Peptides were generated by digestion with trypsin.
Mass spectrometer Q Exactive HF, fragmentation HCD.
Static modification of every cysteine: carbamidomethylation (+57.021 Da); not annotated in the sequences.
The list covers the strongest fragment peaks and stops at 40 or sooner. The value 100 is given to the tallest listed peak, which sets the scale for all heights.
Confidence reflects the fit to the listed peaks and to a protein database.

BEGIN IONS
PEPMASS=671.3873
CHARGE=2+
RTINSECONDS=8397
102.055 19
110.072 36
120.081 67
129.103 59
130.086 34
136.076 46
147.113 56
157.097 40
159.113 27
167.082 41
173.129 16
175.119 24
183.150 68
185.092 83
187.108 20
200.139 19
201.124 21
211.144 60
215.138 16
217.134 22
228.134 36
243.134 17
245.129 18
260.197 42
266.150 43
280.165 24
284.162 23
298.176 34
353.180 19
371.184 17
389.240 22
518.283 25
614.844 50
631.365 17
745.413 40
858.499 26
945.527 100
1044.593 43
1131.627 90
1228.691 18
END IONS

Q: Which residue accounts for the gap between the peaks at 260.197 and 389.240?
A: The gap equals 129.043 and corresponds to glutamate (E), which has a residue mass of 129.043.

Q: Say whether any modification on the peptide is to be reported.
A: No, none.

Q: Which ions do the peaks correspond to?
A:
102.055,imm. E
129.103,y1-H2O
130.086,y1-NH3
147.113,y1
157.097,int. PS-CO
159.113,int. SV-CO
167.082,int. PS-H2O
173.129,int. SI-CO
183.150,a2
185.092,int. PS
187.108,int. SV
200.139,int. IN-CO
201.124,int. SI
211.144,b2
215.138,int. LE-CO
228.134,int. IN
243.134,int. LE
260.197,y2
266.150,int. PSV-H2O
280.165,b3-H2O
284.162,int. PSV
298.176,b3
389.240,y3
518.283,y4
614.844,y11^2
631.365,y5
745.413,y6
858.499,y7
945.527,y8
1044.593,y9
1131.627,y10
1228.691,y11

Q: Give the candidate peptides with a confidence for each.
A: LPSVSINLEELK
Assignment confidence: near certain

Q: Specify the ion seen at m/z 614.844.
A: m/z 614.844 = y11^2; the last 11 residues (PSVSINLEELK), charge 2+.

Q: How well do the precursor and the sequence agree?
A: Computed m/z 671.3848, giving +3.7 ppm error.